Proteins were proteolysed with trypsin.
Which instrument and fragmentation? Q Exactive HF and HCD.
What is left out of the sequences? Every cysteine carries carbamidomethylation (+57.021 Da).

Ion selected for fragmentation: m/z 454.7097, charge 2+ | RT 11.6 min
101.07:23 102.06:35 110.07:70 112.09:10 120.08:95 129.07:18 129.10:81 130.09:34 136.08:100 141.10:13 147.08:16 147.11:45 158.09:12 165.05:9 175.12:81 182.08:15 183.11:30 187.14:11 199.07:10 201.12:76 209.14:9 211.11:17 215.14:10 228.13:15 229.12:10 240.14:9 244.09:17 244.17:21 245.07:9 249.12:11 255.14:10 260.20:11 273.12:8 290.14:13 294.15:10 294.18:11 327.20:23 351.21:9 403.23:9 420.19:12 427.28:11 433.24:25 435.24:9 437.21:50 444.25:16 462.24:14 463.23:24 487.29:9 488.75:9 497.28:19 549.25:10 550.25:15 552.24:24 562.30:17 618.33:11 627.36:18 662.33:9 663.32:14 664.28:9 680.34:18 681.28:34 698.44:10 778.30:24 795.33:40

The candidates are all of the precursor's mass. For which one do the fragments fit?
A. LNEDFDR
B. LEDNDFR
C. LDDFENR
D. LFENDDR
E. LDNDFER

Final answer: A, LNEDFDR. b and y ion matches: 7 for A, 3 for B, 3 for C, 3 for D and 3 for E.

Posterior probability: 0.99
Assigned peaks: 175.12 -> y1+ | 290.14 -> y2+ | 437.21 -> y3+ | 552.24 -> y4+ | 681.28 -> y5+ | 795.33 -> y6+ | 228.13 -> b2+ | 158.09 -> y1-NH3+ | 273.12 -> y2-NH3+ | 778.30 -> y6-NH3+ | 211.11 -> b2-NH3+ | 102.06 -> imm E | 112.09 -> imm R-NH3 | 120.08 -> imm F